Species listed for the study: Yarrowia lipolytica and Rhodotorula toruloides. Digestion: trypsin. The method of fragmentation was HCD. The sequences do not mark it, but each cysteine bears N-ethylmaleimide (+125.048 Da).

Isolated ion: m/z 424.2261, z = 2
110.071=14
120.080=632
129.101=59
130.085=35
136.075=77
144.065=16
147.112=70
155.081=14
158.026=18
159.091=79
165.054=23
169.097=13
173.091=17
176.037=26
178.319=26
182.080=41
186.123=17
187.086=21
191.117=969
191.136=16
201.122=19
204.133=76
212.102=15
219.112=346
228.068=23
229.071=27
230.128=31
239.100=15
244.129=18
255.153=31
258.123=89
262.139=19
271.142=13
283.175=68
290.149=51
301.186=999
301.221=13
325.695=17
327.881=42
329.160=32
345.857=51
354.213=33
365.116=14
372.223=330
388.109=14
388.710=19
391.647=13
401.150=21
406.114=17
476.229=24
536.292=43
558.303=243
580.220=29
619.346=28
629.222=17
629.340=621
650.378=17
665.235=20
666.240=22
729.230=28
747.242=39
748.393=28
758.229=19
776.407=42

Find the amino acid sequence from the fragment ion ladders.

Precursor (2+) at m/z 424.2261: neutral mass 846.438 Da.

The y-ion series, read from the C-terminus, with a start of 19.018 (water plus a proton):
y1 147.112: +128.094 = K
y2 204.133: +57.021 = G
y3 301.186: +97.053 = P
y4 372.223: +71.037 = A
y5 558.303: +186.080 = W
y6 629.340: +71.037 = A
y7 776.407: +147.067 = F
Intact peptide (MH+) less the final y ion: 71.04 = A

The b series is read from the N-terminus and starts from a proton (1.007):
b2 219.112: +218.105 = possibly A + F
b3 290.149: +71.037 = A
b4 476.229: +186.080 = W

The spectrum matches AFAWAPGK, whose calculated mass is 846.439 Da.

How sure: 0.99
Peaks accounted for: imm. F = 120.080, y1-H2O = 129.101, y1-NH3 = 130.085, y1 = 147.112, internal PG = 155.081, imm. W = 159.091, internal AP = 169.097, y2-H2O = 186.123, a2 = 191.117, y2 = 204.133, b2 = 219.112, internal AW-CO = 230.128, internal AW = 258.123, y5-NH3 2+ = 271.142, y3-H2O = 283.175, b3 = 290.149, y3 = 301.186, internal AWA = 329.160, y4-H2O = 354.213, y4 = 372.223, y7 2+ = 388.710, b4 = 476.229, y5 = 558.303, y6 = 629.340, y7 = 776.407